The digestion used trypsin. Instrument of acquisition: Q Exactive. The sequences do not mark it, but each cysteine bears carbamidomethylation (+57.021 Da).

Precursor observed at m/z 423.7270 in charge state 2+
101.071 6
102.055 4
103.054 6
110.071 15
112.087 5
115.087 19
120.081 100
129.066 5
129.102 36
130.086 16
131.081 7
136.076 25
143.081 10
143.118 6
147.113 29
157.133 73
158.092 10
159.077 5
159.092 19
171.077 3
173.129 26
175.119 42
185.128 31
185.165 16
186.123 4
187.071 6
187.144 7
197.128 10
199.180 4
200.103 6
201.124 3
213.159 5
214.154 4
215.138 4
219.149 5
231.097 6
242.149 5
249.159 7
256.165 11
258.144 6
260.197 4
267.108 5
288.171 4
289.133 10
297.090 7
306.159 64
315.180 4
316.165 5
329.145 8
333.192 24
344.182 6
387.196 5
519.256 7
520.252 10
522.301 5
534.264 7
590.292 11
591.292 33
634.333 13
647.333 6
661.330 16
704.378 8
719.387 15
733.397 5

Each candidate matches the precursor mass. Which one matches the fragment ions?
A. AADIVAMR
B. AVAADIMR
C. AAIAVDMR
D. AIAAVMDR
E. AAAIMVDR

Option C.

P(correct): 0.85
Peaks accounted for:
112.087 → immonium R-NH3
115.087 → a2
143.081 → b2
158.092 → y1-NH3
175.119 → y1
256.165 → b3
289.133 → y2-NH3
306.159 → y2
344.182 → y6-NH3^2
520.252 → y4
591.292 → y5
704.378 → y6